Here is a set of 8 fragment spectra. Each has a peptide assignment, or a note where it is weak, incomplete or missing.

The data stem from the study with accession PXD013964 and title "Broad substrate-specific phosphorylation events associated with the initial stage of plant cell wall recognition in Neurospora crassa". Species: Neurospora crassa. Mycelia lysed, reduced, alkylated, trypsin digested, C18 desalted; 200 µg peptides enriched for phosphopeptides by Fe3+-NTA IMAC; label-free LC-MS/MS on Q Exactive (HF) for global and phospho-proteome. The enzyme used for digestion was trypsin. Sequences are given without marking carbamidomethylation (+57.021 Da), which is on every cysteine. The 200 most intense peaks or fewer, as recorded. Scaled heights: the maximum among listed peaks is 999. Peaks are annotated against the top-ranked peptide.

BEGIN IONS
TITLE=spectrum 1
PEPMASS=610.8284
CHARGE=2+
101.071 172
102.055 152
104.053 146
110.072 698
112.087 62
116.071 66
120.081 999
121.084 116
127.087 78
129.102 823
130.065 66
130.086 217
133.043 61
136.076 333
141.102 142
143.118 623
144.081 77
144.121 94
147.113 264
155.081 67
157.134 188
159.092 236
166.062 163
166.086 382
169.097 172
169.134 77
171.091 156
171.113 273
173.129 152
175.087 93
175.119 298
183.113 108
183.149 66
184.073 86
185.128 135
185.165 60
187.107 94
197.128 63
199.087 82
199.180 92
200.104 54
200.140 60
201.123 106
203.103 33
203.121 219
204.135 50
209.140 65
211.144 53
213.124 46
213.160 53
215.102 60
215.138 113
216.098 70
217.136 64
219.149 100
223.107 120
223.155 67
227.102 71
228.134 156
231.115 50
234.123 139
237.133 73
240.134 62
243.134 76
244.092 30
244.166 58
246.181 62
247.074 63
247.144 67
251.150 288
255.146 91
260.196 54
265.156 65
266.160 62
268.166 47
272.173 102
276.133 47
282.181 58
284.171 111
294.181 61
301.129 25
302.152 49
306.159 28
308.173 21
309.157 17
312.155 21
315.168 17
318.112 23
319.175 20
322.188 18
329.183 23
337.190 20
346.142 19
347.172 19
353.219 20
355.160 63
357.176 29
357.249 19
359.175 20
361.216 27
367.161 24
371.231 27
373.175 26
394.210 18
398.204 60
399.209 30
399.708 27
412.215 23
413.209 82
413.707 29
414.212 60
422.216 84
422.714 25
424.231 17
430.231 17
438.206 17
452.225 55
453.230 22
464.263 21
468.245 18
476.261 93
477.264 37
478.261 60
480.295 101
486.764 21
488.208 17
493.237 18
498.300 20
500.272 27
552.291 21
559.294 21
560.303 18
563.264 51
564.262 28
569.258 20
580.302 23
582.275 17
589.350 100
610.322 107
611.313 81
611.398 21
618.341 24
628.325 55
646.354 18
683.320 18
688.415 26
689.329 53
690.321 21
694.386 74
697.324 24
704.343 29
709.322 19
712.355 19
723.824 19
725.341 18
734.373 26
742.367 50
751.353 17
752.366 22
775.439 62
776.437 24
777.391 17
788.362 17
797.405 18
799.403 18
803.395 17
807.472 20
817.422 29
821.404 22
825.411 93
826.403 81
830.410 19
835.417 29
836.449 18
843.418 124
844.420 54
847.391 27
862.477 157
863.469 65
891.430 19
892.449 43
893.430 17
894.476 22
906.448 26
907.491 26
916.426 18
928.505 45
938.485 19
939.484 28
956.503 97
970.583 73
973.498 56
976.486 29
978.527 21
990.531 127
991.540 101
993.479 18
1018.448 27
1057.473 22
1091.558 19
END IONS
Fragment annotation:
imm. Q	101.071
imm. M	104.053
imm. R-17	112.087
imm. F	120.081
imm. F M+1	121.084
y1	175.119
a2	203.121
b2	231.115
y2-17	255.146
y2	272.173
b3	359.175
y4	476.261
y4 M+1	477.264
y9-18^2	486.764
y5	589.350
y6	688.415
y7	775.439
y7 M+1	776.437
y8	862.477
y9-17	973.498
y9	990.531
y9 M+1	991.540
Potential peptides:
1) MVQSSVLGFPR (prob. 0.99)
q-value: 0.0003
From protein: 5-methyltetrahydropteroyltriglutamate--homocysteine S-methyltransferase (met-8, Q1K5P6)
Species: Neurospora crassa
Residues whose order the peaks leave open: M1-V2, G8-F9

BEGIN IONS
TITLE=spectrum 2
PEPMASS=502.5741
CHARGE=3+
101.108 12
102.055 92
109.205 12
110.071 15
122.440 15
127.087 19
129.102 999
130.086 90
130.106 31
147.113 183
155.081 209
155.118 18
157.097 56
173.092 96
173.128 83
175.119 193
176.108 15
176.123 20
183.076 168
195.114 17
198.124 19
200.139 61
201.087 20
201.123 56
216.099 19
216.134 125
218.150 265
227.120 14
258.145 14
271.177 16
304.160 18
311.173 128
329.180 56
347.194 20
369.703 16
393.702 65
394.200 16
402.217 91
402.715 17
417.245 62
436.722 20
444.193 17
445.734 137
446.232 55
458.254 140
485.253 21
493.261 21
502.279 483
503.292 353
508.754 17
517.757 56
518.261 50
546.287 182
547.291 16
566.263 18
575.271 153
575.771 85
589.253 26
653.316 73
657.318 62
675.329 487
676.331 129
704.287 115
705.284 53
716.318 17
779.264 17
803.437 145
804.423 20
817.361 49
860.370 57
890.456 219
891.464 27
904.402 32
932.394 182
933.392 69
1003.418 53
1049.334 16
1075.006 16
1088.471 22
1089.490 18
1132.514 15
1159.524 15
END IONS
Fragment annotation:
imm. K	101.108
a1	102.055
y1-18	129.102
y1-17	130.086
y1-18 M+1	130.106
y1	147.113
a2	173.092
b2-18	183.076
y2-18	200.139
b2	201.087
y2-17	201.123
y2	218.150
y3-18	329.180
y3	347.194
y9-18^2	508.754
y9^2	517.757
y9^2 M+1	518.261
y10-18^2	566.263
y10^2	575.271
y10^2 M+1	575.771
y12^2	653.316
y10-17	1132.514
b11	1159.524
Potential peptides:
1) EAGVDTSREDVEAK (prob. 0.90)
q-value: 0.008
From protein: Elongation factor 3 (NCU07922, Q7S9Z6)
Species: Neurospora crassa
Residues whose order the peaks leave open: E1-A2, G3-V4, T6-V11

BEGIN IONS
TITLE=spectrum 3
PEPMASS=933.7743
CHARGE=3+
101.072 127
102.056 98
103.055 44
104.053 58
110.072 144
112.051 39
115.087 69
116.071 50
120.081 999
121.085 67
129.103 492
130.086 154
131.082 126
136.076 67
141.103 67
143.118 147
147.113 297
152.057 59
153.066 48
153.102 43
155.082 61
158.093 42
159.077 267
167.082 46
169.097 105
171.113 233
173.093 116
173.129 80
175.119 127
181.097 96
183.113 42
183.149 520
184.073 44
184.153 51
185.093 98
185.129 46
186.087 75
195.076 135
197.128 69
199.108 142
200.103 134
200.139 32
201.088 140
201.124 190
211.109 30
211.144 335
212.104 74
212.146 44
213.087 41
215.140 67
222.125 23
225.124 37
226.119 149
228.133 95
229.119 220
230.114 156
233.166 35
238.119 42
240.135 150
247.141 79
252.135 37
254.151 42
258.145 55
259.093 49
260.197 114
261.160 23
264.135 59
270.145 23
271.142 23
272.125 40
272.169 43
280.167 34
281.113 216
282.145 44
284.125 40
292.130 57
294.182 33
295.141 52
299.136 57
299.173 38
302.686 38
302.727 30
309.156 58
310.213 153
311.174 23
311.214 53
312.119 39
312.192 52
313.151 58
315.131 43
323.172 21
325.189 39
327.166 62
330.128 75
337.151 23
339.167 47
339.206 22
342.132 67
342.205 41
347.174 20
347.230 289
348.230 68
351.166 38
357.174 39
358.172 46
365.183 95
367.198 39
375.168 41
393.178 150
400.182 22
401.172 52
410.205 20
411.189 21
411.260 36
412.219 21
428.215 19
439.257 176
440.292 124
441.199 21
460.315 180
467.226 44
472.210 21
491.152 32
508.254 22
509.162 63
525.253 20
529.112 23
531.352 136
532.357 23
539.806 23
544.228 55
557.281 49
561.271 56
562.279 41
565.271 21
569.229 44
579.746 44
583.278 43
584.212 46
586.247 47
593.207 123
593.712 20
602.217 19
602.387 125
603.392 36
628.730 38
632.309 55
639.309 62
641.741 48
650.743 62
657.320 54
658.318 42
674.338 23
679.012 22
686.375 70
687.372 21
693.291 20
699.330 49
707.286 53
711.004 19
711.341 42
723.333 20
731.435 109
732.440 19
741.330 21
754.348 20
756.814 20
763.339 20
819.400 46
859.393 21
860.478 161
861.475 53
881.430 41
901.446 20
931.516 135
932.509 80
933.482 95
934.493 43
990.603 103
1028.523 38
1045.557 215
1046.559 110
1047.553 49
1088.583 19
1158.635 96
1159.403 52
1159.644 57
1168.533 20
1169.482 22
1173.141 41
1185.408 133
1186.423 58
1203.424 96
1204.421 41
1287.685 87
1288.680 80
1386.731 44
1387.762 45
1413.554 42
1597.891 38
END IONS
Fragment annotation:
imm. E	102.056
y1-18	129.103
y1-17	130.086
y1	147.113
y2	260.197
y3	347.230
y3 M+1	348.230
y4	460.315
b4-18	529.112
y5	531.352
y5 M+1	532.357
y6	602.387
y6 M+1	603.392
y7	731.435
y7 M+1	732.440
y8	860.478
y8 M+1	861.475
y9	931.516
y10-17	1028.523
y10	1045.557
y10 M+1	1046.559
y10 M+2	1047.553
y11	1158.635
y11 M+1	1159.644
b12-18	1185.408
b12	1203.424
b12 M+1	1204.421
y12	1287.685
y12 M+1	1288.680
y13	1386.731
b14	1413.554
Potential peptides:
1) ST(ph)PT(ph)PAASGTATPIVELNAEEAALSLK (prob. 0.15)
2) STPT(ph)PAASGTAT(ph)PIVELNAEEAALSLK (prob. 0.15)
3) STPT(ph)PAAS(ph)GTATPIVELNAEEAALSLK (prob. 0.10)
4) ST(ph)PTPAASGTAT(ph)PIVELNAEEAALSLK (prob. 0.10)

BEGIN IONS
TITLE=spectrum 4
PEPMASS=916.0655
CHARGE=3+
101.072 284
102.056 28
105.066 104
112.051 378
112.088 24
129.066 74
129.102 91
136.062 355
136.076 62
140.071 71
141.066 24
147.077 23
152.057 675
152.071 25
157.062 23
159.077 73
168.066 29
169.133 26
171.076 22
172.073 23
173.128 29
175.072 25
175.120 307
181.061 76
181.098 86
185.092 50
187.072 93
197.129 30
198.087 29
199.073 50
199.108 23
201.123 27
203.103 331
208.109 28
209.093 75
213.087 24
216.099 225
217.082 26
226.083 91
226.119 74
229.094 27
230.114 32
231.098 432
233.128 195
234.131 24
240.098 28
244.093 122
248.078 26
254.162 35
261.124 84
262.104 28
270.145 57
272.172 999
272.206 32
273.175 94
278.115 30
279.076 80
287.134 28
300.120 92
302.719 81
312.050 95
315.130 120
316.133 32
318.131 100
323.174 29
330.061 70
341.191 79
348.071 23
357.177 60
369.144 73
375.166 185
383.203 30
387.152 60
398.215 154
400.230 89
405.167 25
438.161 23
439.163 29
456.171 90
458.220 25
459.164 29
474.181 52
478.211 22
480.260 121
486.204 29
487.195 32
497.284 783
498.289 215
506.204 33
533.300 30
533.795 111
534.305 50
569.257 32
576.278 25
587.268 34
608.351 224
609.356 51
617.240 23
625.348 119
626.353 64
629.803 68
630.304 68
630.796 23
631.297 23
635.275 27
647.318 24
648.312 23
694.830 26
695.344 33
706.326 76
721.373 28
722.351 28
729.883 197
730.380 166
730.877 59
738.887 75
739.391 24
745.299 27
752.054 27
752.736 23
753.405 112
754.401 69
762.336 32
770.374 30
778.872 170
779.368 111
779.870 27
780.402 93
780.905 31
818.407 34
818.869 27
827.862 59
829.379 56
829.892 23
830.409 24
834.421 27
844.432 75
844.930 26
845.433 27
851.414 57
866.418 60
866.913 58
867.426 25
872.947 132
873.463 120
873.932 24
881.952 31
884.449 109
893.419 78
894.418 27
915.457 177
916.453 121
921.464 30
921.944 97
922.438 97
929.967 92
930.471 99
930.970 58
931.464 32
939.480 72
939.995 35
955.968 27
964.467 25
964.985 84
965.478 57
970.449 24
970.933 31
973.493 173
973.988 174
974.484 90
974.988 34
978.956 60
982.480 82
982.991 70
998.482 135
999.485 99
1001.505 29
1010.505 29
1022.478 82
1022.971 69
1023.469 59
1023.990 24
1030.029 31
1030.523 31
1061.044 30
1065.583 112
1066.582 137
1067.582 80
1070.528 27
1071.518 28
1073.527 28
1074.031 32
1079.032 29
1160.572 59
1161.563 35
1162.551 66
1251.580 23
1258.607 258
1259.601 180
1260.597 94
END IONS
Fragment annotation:
imm. E	102.056
imm. R-17	112.088
y1	175.120
int(GAS-18)	198.087
a2	203.103
b2-18	213.087
int(GAS)	216.099
int(PAG)	226.119
int(NGG)	229.094
int(GAT)	230.114
b2	231.098
int(SSS-18)	244.093
y2-18	254.162
int(SSS)	262.104
int(ATP)	270.145
y2	272.172
y2 M+1	273.175
int(GGAT)	287.134
b3-18	300.120
b3	318.131
y3-98	341.191
b4-18	387.152
y4-98	398.215
b4	405.167
b5-18	474.181
b6-18	587.268
y6-98	608.351
y6-98 M+1	609.356
y12-98^2	630.796
y12-98^2 M+1	631.297
y14-98^2	694.830
y6	706.326
y16-98^2	778.872
y16-98^2 M+1	779.368
y16-98^2 M+2	779.870
y16^2	827.862
y19-98^2	893.419
y20-98^2	921.944
y20-98^2 M+1	922.438
y20^2	970.933
y21-98^2	978.956
y22-98^2	1022.478
y22-98^2 M+1	1022.971
y22-98^2 M+2	1023.469
y23-98^2	1079.032
Potential peptides:
1) TESSSLSNGGATPAGASNGARS(ph)PLGS(ph)PR (prob. 0.70)
2) TESSSLSNGGATPAGAS(ph)NGARSPLGS(ph)PR (prob. 0.15)
From protein: cAMP-independent regulatory protein pac2 (NCU06864, Q7S0C3)
Species: Neurospora crassa

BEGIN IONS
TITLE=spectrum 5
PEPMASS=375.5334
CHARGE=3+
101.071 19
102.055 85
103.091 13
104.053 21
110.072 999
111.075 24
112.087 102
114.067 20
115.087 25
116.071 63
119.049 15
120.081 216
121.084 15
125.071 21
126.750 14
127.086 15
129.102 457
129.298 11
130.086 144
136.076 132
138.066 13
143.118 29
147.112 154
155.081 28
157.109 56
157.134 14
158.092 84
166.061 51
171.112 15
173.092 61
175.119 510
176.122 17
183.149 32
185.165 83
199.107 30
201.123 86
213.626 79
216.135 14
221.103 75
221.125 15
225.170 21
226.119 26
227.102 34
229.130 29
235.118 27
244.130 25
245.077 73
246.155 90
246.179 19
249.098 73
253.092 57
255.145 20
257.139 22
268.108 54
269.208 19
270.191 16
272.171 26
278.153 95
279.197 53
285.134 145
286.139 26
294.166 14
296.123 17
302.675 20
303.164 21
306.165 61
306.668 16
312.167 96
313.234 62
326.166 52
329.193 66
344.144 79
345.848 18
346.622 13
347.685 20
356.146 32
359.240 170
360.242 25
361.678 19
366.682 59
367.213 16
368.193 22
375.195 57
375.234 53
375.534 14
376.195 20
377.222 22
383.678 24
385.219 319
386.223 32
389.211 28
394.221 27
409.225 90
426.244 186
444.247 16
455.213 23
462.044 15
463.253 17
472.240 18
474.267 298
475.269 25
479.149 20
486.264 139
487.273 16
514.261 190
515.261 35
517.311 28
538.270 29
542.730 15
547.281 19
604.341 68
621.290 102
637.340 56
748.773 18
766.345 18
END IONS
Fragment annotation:
imm. E	102.055
imm. H	110.072
imm. H M+1	111.075
imm. R-17	112.087
b2-17^2	127.086
y1-18	157.109
y1-17	158.092
y1	175.119
y1 M+1	176.122
y2-17	229.130
y2	246.155
b2	270.191
y5^2	306.165
y5^2 M+1	306.668
b5^2	326.166
y3	359.240
y3 M+1	360.242
y6-18^2	361.678
b3-18	367.213
b3-17	368.193
parent^3	375.534
b6^2	383.678
b3	385.219
b3 M+1	386.223
y4	474.267
y4 M+1	475.269
a4	486.264
b4	514.261
b4 M+1	515.261
b6	766.345
Potential peptides:
1) RIDEHDIAR (prob. 0.99)
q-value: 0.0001
From protein: Trehalose-phosphatase (NCU05041, Q7RX47)
Species: Neurospora crassa
Residues whose order the peaks leave open: R1-I2

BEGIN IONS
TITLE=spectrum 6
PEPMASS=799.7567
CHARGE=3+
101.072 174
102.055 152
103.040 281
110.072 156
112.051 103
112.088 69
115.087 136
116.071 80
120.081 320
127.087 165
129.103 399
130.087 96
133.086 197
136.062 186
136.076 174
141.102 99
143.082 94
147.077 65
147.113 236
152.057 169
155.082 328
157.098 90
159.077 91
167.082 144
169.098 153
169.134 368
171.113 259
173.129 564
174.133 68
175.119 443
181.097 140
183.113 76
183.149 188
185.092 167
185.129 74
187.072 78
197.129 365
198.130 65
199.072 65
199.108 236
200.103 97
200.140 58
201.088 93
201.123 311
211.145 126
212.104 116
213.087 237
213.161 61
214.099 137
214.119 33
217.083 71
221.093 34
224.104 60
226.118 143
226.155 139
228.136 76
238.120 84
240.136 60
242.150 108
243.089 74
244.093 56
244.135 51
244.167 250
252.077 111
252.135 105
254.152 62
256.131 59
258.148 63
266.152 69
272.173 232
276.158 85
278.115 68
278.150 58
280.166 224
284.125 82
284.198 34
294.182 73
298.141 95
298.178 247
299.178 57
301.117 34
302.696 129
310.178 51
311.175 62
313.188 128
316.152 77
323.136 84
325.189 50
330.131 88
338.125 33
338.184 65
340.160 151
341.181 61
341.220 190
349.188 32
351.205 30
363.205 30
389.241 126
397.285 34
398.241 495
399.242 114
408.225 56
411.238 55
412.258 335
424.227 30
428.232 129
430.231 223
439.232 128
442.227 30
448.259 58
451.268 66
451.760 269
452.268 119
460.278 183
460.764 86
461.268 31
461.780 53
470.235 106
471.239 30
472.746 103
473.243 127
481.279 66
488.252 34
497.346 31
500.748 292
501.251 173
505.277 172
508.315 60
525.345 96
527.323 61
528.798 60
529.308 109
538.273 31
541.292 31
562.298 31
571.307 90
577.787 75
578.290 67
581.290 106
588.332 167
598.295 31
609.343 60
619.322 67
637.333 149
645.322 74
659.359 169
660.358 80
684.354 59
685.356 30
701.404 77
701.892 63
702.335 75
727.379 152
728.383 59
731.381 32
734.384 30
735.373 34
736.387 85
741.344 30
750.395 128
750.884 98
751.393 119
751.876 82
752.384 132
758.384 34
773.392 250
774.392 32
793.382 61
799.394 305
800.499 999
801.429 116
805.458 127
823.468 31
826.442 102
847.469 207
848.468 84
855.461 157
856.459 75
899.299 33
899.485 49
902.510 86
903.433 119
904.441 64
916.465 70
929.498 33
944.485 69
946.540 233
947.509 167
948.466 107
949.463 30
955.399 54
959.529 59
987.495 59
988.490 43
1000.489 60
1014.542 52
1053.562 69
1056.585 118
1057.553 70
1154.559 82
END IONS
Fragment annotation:
imm. Q	101.072
y1-18	129.103
y1-17	130.087
y1	147.113
a2	169.134
b2	197.129
b2 M+1	198.130
y2-18	226.155
y2	244.167
y4	398.241
y4 M+1	399.242
y9-98^2	451.760
y5-98	481.279
y9^2	500.748
y9^2 M+1	501.251
b5	508.315
y11-98^2	528.798
y11^2	577.787
y11^2 M+1	578.290
y6-98	609.343
b7-18	701.404
y22^3	734.384
y8-98	805.458
b9	847.469
b9 M+1	848.468
y9-98	902.510
y8	903.433
y8 M+1	904.441
b10	946.540
y10-98	959.529
y20-17^2	987.495
y9	1000.489
y11-98	1056.585
y11	1154.559
Potential peptides:
1) VPLPTPNGAVPVTPGPPVQT(ph)PGPK (prob. 0.90)
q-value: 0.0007
From protein: C2H2 finger domain-containing protein (NCU04673, Q1K6F1)
Species: Neurospora crassa
Residues whose order the peaks leave open: V1-P2, L3-T5, P6-A9, P11-T13, P14-G15, P17-T20, P21-G22

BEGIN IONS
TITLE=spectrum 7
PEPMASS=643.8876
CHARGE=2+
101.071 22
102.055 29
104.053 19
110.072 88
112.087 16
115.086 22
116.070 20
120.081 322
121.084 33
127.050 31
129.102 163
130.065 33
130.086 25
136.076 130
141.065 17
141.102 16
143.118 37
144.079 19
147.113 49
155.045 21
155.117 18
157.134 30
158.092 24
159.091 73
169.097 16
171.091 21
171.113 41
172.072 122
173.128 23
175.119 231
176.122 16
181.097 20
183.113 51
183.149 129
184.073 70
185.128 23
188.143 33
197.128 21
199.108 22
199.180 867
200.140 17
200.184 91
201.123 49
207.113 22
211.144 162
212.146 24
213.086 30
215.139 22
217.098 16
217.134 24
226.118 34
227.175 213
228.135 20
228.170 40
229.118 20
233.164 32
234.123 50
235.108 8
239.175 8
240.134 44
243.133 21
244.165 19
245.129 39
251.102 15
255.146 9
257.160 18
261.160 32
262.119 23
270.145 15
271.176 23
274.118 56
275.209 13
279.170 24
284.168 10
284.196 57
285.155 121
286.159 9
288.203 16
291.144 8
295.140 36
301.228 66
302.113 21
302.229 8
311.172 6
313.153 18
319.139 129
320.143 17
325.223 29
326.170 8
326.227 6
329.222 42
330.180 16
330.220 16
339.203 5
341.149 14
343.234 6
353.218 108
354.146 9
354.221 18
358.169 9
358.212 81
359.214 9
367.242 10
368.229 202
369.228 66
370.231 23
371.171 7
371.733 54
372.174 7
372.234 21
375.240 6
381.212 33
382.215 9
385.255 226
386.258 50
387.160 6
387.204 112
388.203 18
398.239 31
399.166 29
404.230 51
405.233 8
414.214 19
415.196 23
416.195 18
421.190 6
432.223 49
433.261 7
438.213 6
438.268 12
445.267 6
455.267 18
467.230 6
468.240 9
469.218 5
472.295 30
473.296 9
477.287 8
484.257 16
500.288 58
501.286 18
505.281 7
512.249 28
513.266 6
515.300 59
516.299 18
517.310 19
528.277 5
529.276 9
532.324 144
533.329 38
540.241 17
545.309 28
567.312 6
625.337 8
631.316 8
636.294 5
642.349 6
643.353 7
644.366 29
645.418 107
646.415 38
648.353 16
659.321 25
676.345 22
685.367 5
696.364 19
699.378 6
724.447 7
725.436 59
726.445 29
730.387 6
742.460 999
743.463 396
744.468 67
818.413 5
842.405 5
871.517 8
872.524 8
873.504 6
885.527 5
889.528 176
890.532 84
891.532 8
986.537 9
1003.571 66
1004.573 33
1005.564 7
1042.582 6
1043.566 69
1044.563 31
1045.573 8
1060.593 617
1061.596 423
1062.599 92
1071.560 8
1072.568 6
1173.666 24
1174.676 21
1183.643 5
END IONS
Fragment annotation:
imm. R-17	112.087
imm. F	120.081
imm. F M+1	121.084
int(IG-28)	143.118
y1-17	158.092
int(IG)	171.113
int(GN)	172.072
y1	175.119
y1 M+1	176.122
int(PL-28)	183.149
a2	199.180
a2 M+1	200.184
int(PL)	211.144
int(PL) M+1	212.146
int(FP-28)	217.134
b2	227.175
int(LF-28)	233.164
int(NF-28)	234.123
int(FP)	245.129
int(LF)	261.160
int(NF)	262.119
y2-17	271.176
b3	284.196
int(IGN)	285.155
int(IGN) M+1	286.159
y2	288.203
int(GNF)	319.139
int(GNF) M+1	320.143
int(FPL)	358.212
int(FPL) M+1	359.214
y3-18	367.242
y3-17	368.229
y6^2	371.733
y6^2 M+1	372.234
b4-17	381.212
b4-17 M+1	382.215
y3	385.255
y3 M+1	386.258
b4	398.239
int(GNFP)	416.195
int(IGNF)	432.223
y7^2	445.267
int(PLFP)	455.267
int(FPLF)	505.281
y4-17	515.300
y4-17 M+1	516.299
a5	517.310
b5-17	528.277
y4	532.324
y4 M+1	533.329
b5	545.309
b6-17	625.337
y6-17	725.436
y6-17 M+1	726.445
y6	742.460
y6 M+1	743.463
y6 M+2	744.468
y7	889.528
y7 M+1	890.532
y7 M+2	891.532
y8-17	986.537
y8	1003.571
y8 M+1	1004.573
y9-17	1043.566
y9-17 M+1	1044.563
y9-17 M+2	1045.573
y9	1060.593
y9 M+1	1061.596
y9 M+2	1062.599
y10	1173.666
y10 M+1	1174.676
Potential peptides:
1) LIGNFPLFPLR (prob. 0.99)
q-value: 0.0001
From protein: Actin-related protein 2/3 complex subunit 3 (NCU09572, Q7S4M8)
Species: Neurospora crassa
Residues whose order the peaks leave open: P6-L7

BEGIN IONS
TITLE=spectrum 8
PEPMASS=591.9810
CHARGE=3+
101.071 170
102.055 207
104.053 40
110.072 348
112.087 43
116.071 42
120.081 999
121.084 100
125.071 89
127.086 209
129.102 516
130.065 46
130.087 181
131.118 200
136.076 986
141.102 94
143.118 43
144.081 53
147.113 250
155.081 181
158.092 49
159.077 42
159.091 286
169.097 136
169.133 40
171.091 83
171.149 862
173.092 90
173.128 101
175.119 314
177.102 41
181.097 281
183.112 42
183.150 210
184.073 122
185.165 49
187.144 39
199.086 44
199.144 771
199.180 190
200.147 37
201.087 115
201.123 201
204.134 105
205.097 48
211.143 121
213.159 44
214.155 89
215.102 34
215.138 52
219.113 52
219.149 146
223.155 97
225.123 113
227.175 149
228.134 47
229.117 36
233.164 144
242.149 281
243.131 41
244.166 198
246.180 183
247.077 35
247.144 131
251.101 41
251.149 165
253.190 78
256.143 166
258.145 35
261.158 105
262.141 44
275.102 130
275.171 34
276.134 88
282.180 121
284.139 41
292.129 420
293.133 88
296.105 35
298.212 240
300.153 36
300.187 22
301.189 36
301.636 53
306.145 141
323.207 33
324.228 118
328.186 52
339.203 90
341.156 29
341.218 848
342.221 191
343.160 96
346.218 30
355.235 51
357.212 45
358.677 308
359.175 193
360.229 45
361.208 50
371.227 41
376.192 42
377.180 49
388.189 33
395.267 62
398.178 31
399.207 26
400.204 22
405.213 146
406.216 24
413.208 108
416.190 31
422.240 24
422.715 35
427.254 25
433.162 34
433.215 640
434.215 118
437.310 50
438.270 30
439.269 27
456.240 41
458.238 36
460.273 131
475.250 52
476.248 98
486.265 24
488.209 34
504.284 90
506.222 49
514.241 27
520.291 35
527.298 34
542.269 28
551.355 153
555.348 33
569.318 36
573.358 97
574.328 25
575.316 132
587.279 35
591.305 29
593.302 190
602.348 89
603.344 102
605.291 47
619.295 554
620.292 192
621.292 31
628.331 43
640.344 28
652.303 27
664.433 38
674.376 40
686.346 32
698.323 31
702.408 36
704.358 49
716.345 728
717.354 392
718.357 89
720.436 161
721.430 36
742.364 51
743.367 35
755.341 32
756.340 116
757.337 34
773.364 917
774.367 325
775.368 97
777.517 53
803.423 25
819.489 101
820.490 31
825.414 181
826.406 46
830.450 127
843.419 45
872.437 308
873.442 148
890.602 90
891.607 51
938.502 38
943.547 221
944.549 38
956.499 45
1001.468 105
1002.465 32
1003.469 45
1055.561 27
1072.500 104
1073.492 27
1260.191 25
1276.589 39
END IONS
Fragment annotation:
imm. E	102.055
imm. R-17	112.087
imm. F	120.081
imm. F M+1	121.084
y1-17	158.092
imm. W	159.091
a2	171.149
y1	175.119
b2	199.144
b2 M+1	200.147
int(VTG)	258.145
int(GFA)	276.134
b3	298.212
int(AEV)	300.153
y5-17^2	301.636
int(TGF)	306.145
int(VVTG)	357.212
y6^2	358.677
y6^2 M+1	359.175
y3	376.192
int(TGFA)	377.180
int(VTGF)	405.213
int(VTGF) M+1	406.216
y4-17	416.190
y4	433.215
y4 M+1	434.215
b6	555.348
y5	619.295
y6	716.345
y6 M+1	717.354
y6 M+2	718.357
y7-17	756.340
y7-17 M+1	757.337
y7	773.364
y7 M+1	774.367
y7 M+2	775.368
y8	872.437
y8 M+1	873.442
Potential peptides:
1) VVVVTGFAEVGPWGNSR (prob. 0.99)
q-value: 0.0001
From protein: Fatty acid synthase subunit alpha (cel-1, V5IMT9)
Species: Neurospora crassa
Residues whose order the peaks leave open: V4-G6, F7-E9, N15-S16